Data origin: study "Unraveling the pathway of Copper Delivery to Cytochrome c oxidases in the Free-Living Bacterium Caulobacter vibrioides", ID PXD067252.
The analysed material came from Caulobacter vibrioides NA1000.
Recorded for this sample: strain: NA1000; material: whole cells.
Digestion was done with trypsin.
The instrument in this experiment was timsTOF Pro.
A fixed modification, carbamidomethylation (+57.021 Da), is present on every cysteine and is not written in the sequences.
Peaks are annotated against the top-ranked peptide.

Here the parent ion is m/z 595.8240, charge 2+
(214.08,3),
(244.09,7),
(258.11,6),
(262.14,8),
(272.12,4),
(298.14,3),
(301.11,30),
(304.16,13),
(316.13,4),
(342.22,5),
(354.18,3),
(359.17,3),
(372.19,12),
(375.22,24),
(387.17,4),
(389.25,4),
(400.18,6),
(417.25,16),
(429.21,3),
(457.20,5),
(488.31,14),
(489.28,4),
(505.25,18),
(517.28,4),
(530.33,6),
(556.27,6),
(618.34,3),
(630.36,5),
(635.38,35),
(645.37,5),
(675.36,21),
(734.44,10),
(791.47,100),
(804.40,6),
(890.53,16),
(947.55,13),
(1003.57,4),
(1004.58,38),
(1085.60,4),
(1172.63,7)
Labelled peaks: 262.14 = y2 +DK, 375.22 = y3 +I, 488.31 = y4 +I, 635.38 = y5 +F, 734.44 = y6 +V, 791.47 = y7 +G, 890.53 = y8 +V, 947.55 = y9 +G, 1004.58 = y10 +G, 244.09 = b3 +DAG, 301.11 = b4 +G, 400.18 = b5 +V, 457.20 = b6 +G, 556.27 = b7 +V, 372.19 = a5, 429.21 = a6, 304.16 = int(GVF), 417.25 = int(GVFI)
Interpretation: DAGGVGVFIIDK (99%)
Molecular formula: C54H87N13O17
Mass error: -0.7 ppm
Species: Caulobacter vibrioides
Order not shown by the fragments: D1-A2, D11-K12